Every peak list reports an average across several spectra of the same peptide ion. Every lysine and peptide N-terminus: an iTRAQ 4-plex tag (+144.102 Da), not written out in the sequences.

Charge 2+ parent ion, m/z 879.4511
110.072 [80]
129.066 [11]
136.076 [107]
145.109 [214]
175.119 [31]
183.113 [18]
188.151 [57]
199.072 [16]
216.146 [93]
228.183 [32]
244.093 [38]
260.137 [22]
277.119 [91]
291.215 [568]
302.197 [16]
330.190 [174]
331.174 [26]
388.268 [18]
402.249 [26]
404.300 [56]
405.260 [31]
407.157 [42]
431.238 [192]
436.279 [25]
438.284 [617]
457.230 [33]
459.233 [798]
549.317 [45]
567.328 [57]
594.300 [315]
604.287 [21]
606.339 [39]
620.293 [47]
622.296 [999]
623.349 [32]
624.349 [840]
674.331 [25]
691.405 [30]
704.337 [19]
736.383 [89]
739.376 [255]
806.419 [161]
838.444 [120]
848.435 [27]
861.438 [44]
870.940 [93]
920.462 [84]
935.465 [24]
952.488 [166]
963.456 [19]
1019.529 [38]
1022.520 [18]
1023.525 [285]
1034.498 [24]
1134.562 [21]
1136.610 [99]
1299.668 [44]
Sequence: ANEYIANVDGEFK [99%]
Modifications: only the fixed ones
Chemical formula: C73[13C]6H120N18[15N]2O25
Calculated monoisotopic mass: 1756.8875 Da
Share of listed intensity explained: 89%
Backbone bonds with an ion: 12 of 12
Protein: Falcilysin (FLN, Q76NL8)
Residues: 1176-1188
Ion assignments:
Imm-Y 136.076
tag ion 145.109
a1 188.151
b1 216.146
int(NE) 244.093
int(EF) 277.119
y1 291.215
a2 302.197
b2 330.190
int(NEY) 407.157
a3 431.238
y2 438.284
b3 459.233
y3-18 549.317
y3 567.328
a4 594.300
b4-18 604.287
y4-18 606.339
b4 622.296
y4 624.349
y5 739.376
b6 806.419
y6 838.444
precursor-17(2+) 870.940
b7 920.462
y7-17 935.465
y7 952.488
b8 1019.529
y8 1023.525
b9 1134.562
y9 1136.610
y10 1299.668

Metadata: Biological source: Plasmodium falciparum. The fragmentation method was HCD.